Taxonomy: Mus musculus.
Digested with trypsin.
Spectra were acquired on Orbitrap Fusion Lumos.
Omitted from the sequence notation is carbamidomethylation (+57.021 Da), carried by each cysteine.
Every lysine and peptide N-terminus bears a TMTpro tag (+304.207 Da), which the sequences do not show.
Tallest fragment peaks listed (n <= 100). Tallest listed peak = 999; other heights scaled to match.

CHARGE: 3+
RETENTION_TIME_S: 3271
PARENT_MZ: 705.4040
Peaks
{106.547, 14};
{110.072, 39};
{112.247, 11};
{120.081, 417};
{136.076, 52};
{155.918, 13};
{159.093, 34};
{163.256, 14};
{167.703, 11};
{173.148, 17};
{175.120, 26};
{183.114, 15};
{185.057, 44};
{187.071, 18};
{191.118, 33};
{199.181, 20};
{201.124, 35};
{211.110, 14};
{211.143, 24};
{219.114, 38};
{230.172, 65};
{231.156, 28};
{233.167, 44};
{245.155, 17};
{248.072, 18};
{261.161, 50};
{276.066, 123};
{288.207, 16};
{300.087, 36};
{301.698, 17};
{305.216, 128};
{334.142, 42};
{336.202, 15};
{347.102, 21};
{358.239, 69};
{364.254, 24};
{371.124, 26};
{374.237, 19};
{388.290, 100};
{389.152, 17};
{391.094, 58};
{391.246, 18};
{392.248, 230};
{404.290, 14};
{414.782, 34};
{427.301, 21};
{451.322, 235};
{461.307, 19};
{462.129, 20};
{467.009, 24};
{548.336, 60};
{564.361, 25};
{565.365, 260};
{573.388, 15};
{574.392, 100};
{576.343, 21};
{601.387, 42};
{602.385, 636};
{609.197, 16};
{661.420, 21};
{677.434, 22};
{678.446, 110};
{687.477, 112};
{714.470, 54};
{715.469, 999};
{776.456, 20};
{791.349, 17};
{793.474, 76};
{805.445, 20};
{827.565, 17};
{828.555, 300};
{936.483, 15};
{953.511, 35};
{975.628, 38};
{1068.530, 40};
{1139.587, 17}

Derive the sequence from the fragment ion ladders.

Precursor: m/z 705.4040; charge: 3+; neutral mass: 2113.190 Da.

y-ion series, C-terminus onward, starting at 19.018 (water plus a proton):
y1 451.322: +432.304 = K(+304.21)
y2 565.365: +114.043 = N
y3 678.446: +113.081 = L/I
y4 793.474: +115.028 = D
y5 953.511: +160.037 = C(+57.02)
y6 1068.530: +115.019 = D
Step from the final y ion to the whole peptide (MH+): 1045.67 = residues not identified by this step

b ladder from the N-terminus, baseline proton = 1.007:
b1 392.248: +391.241 = S with the terminal +304.21
b3 602.385: +210.137 = a gap (could be L/I + P, in either order)
b4 715.469: +113.084 = L/I
b5 828.555: +113.086 = L/I
b6 975.628: +147.073 = F

Across the two ladders, b 975.628 to the complement of y 1068.530: 71.05 = A

Combined: S<210.137>LLFADCDLNK. These steps give only the mass of each gap. L = Leu or Ile.

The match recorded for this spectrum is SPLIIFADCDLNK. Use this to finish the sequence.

210.137 Da is PL, whose residues add up to 210.137.
The peptide's calculated mass is 2113.174 Da.

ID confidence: 99%
Fragment assignments: 120.08 is F immonium | 187.07 is internal-AD | 191.12 is internal-FA-CO | 211.14 is internal-PL | 219.11 is internal-FA | 233.17 is internal-IF-CO | 248.07 is internal-DC-CO | 261.16 is internal-IF | 276.07 is internal-DC | 305.22 is whole tag | 334.14 is internal-FAD | 347.10 is internal-ADC | 364.25 is a1 | 389.15 is internal-CDL | 391.09 is internal-DCD | 392.25 is b1 | 451.32 is y1 | 461.31 is a2 | 462.13 is internal-ADCD | 548.34 is y2-NH3 | 565.37 is y2 | 574.39 is a3 | 602.39 is b3 | 661.42 is y3-NH3 | 678.45 is y3 | 687.48 is a4 | 715.47 is b4 | 776.46 is y4-NH3 | 793.47 is y4 | 828.56 is b5 | 936.48 is y5-NH3 | 953.51 is y5 | 975.63 is b6 | 1068.53 is y6 | 1139.59 is y7